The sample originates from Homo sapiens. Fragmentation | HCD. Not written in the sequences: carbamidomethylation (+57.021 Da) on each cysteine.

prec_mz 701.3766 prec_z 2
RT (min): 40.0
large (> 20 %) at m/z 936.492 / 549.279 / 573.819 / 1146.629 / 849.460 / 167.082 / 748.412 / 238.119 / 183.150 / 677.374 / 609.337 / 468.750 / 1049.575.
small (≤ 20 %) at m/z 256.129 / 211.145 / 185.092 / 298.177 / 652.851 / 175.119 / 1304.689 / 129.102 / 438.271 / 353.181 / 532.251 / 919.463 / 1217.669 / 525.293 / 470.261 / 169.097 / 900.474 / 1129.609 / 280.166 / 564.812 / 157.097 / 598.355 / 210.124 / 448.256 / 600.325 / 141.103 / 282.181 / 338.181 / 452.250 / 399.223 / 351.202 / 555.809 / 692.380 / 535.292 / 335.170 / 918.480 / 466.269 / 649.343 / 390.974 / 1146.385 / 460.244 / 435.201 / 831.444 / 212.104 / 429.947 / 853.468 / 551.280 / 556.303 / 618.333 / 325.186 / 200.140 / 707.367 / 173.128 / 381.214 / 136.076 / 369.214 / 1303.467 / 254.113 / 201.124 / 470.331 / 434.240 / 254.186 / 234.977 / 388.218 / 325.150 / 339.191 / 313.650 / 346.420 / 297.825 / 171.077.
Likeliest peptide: PSAPISTAKPNYR - confident
Modified residues: none
Molecular formula: C62H100N18O19
Explained intensity: 93%
From protein: Pro-interleukin-16 (IL16, Q14005)
Taxon: Homo sapiens
Neutral mass: 1400.739 Da
Peak labels:
mz,ion
136.076,imm Y
141.103,internal AP-CO
157.097,a2
167.082,b2-H2O
169.097,internal AP
173.128,internal IS-CO
175.119,y1
183.150,internal PI-CO
185.092,b2
200.140,internal AK
201.124,internal IS
211.145,internal PI
212.104,internal PN
238.119,b3-H2O
256.129,b3
280.166,internal PIS-H2O
282.181,internal API
298.177,internal PIS
325.186,a4
335.170,b4-H2O
338.181,y2
353.181,b4
369.214,internal SAPI
388.218,internal STAK
399.223,internal PIST
435.201,y3-NH3
438.271,a5
448.256,b5-H2O
466.269,b5
468.750,y8++
470.261,internal PISTA
525.293,y9++
532.251,y4-NH3
535.292,b6-H2O
549.279,y4
564.812,y10-H2O++
573.819,y10++
598.355,internal PISTAK
600.325,y11-H2O++
609.337,y11++
652.851,y12++
677.374,y5
692.380,prec-H2O++
707.367,b8-H2O
748.412,y6
831.444,y7-H2O
849.460,y7
918.480,y8-H2O
919.463,y8-NH3
936.492,y8
1049.575,y9
1129.609,y10-NH3
1146.629,y10
1217.669,y11
1304.689,y12